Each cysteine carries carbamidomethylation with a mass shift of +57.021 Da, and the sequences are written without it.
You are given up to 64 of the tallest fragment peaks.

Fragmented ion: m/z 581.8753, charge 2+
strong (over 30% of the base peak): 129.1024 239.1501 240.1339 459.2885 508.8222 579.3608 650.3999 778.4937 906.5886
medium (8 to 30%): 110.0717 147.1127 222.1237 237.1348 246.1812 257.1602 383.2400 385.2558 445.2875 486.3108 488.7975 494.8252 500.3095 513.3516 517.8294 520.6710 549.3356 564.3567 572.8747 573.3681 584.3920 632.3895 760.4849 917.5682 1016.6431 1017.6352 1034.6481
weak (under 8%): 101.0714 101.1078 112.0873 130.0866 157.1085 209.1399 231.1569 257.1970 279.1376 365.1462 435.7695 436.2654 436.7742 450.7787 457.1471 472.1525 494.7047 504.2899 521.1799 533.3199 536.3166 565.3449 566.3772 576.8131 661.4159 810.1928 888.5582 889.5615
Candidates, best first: {"KQKKAPVHVK": "99%"}
PTMs: none; Precursor error: +1.2 ppm; Matched intensity: 75%; Bond coverage: 8 of 9; Protein's organism: Homo sapiens; Measured neutral mass: 1161.736 Da
Peak annotations:
immonium Q 101.0714
a1 101.1078
immonium H 110.0717
y1-H2O 129.1024
y1-NH3 130.0866
y1 147.1127
VH-CO internal 209.1399
VH internal 237.1348
b2-H2O 239.1501
b2-NH3 240.1339
y2 246.1812
b2 257.1602
KK internal 257.1970
y3 383.2400
b3 385.2558
y8-NH3 2+ 445.2875
b8-NH3 2+ 450.7787
b8 2+ 459.2885
b9-NH3 2+ 500.3095
b9 2+ 508.8222
b4 513.3516
y9 2+ 517.8294
b5-H2O 566.3772
p-H2O 2+ 572.8747
y5 579.3608
b5 584.3920
y6 650.3999
y7 778.4937
y8-NH3 889.5615
y8 906.5886
b8 917.5682
b9 1016.6431
y9 1034.6481

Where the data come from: The sample was obtained from Homo sapiens. Fragmentation used: HCD.